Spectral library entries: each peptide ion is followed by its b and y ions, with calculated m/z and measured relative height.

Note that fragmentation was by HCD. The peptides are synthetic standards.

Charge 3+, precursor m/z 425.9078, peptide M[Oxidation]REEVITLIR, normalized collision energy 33
175.119	0.327 y1
217.097	0.013 b3^2+
281.618	0.025 b4^2+
288.203	0.196 y2
304.144	0.029 b2
401.287	0.285 y3
433.186	0.050 b3
438.218	0.010 b7^2+
502.335	1.000 y4
551.302	0.019 b9^2+
562.229	0.855 b4
615.419	0.286 y5
661.297	0.611 b5
714.487	0.014 y6
774.381	0.044 b6
875.429	0.013 b7

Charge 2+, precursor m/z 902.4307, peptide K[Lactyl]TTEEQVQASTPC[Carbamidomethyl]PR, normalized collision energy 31
175.119	1.000 y1
272.172	0.071 y2
302.171	0.109 b2
403.219	0.119 b3
458.719	0.004 y8^2+
532.261	0.034 b4
661.304	0.034 b5
701.325	0.023 y12^2+
766.849	0.005 b13^2+
789.362	0.218 b6
888.431	0.057 b7
1016.490	0.065 b8

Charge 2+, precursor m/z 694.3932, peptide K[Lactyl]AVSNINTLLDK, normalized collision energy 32
147.113	0.076 y1
262.140	0.111 y2
272.160	1.000 b2
343.198	0.135 b6^2+
371.229	0.383 b3
375.224	0.098 y3
400.219	0.009 b7^2+
488.308	0.046 y4
509.282	0.027 y9^2+
589.356	0.038 y5
621.340	0.005 b11^2+
685.388	0.017 b6
703.398	0.059 y6
1017.557	0.235 y9
1116.626	0.163 y10
1187.663	0.106 y11
1241.674	0.002 b11

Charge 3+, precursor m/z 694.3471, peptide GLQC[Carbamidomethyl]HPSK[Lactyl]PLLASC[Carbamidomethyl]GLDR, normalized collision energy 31
171.113	0.245 b2
175.119	1.000 y1
290.146	0.094 y2
298.634	0.026 b5^2+
299.171	0.065 b3
403.230	0.067 y3
459.202	0.033 b4
460.251	0.646 y4
539.261	0.114 b9^2+
687.864	0.064 b12^2+
780.346	0.020 b7
811.920	0.012 y14^2+
1077.515	0.010 b9
1303.683	0.019 b11

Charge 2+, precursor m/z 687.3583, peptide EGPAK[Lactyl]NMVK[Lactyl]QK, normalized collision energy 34
147.113	0.250 y1
187.071	0.104 b2
275.171	0.227 y2
284.124	0.117 b3
355.161	0.039 b4
475.287	0.836 y3
510.281	0.034 y7^2+
555.277	0.056 b5
574.356	0.289 y4
594.326	0.505 y9^2+
614.306	0.054 b10^2+
622.837	0.054 y10^2+
705.396	0.323 y5
819.439	1.000 y6
899.429	0.052 b8
1019.555	0.513 y7
1090.593	0.255 y8
1187.645	0.070 y9

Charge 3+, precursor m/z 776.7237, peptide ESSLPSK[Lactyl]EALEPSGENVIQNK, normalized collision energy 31
131.081	0.026 y2^2+
147.113	0.257 y1
195.111	0.005 y3^2+
217.082	0.422 b2
261.156	0.294 y2
301.187	0.010 y5^2+
304.114	0.142 b3
389.214	0.341 y3
401.203	0.110 b7^2+
417.198	0.126 b4
465.724	0.006 b8^2+
501.243	0.184 b9^2+
502.298	0.289 y4
514.251	0.361 b5
543.283	1.000 y10^2+
601.283	0.093 b6
601.367	0.085 y5
607.804	0.033 y11^2+
622.306	0.095 b11^2+
664.346	0.088 y12^2+
715.410	0.244 y6
764.386	0.066 y14^2+
801.399	0.091 b7
844.452	0.005 y7
864.444	0.031 y15^2+
901.474	0.130 y8
930.441	0.070 b8
956.487	0.059 y17^2+
988.506	0.221 y9
1001.479	0.199 b9
1013.029	0.007 y18^2+
1034.508	0.127 b19^2+
1085.559	0.987 y10
1091.529	0.024 b20^2+
1114.563	0.032 b10
1214.601	0.063 y11
1243.605	0.024 b11
1327.685	0.070 y12
1340.658	0.004 b12
1398.722	0.025 y13
1727.797	0.007 b16

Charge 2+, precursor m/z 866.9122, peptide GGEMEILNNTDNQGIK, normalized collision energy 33
115.050	0.135 b2
147.113	0.220 y1
244.093	0.609 b3
260.197	0.067 y2
317.218	0.184 y3
375.133	0.201 b4
445.277	0.122 y4
504.176	0.393 b5
559.320	0.319 y5
617.260	0.138 b6
674.347	0.200 y6
775.394	0.240 y7
889.437	0.394 y8
1003.480	0.876 y9
1116.564	1.000 y10
1229.648	0.382 y11
1358.691	0.170 y12